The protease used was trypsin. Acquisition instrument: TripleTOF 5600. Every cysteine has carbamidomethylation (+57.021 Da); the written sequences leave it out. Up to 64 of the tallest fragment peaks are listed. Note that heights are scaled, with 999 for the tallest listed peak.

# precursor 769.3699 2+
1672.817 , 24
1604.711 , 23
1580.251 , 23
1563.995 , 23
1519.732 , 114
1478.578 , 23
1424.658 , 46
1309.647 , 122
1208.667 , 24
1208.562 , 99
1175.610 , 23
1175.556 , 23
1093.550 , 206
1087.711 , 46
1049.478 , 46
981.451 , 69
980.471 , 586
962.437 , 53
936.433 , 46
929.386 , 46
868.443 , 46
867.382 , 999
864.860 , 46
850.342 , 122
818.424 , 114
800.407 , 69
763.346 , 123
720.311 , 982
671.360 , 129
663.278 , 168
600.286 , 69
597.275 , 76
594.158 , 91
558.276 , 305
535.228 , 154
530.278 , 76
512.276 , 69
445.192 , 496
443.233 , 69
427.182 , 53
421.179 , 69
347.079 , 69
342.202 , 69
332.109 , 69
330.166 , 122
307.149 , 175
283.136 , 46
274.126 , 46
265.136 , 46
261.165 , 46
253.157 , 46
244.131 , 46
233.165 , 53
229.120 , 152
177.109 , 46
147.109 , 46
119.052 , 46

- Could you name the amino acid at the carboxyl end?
  Residue: lysine (K).

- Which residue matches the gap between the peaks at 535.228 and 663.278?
  The observed gap, 128.050, agrees with the residue mass of glutamine (Q), 128.059.

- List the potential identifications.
  LDTDILFGQNGGCK [99%]

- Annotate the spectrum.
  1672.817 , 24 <unknown>
1604.711 , 23 <unknown>
1580.251 , 23 <unknown>
1563.995 , 23 <unknown>
1519.732 , 114 <unknown>
1478.578 , 23 <unknown>
1424.658 , 46 <y13>
1309.647 , 122 <unknown>
1208.667 , 24 <unknown>
1208.562 , 99 <y11>
1175.610 , 23 <unknown>
1175.556 , 23 <unknown>
1093.550 , 206 <y10>
1087.711 , 46 <unknown>
1049.478 , 46 <unknown>
981.451 , 69 <unknown>
980.471 , 586 <y9>
962.437 , 53 <unknown>
936.433 , 46 <unknown>
929.386 , 46 <unknown>
868.443 , 46 <unknown>
867.382 , 999 <y8>
864.860 , 46 <unknown>
850.342 , 122 <y8-NH3>
818.424 , 114 <b7>
800.407 , 69 <b7-H2O>
763.346 , 123 <unknown>
720.311 , 982 <y7>
671.360 , 129 <b6>
663.278 , 168 <y6>
600.286 , 69 <unknown>
597.275 , 76 <unknown>
594.158 , 91 <unknown>
558.276 , 305 <b5>
535.228 , 154 <y5>
530.278 , 76 <unknown>
512.276 , 69 <unknown>
445.192 , 496 <b4>
443.233 , 69 <unknown>
427.182 , 53 <b4-H2O>
421.179 , 69 <y4>
347.079 , 69 <unknown>
342.202 , 69 <int DIL>
332.109 , 69 <int DTD>
330.166 , 122 <b3>
307.149 , 175 <y2>
283.136 , 46 <unknown>
274.126 , 46 <unknown>
265.136 , 46 <unknown>
261.165 , 46 <unknown>
253.157 , 46 <unknown>
244.131 , 46 <unknown>
233.165 , 53 <unknown>
229.120 , 152 <b2>
177.109 , 46 <unknown>
147.109 , 46 <unknown>
119.052 , 46 <unknown>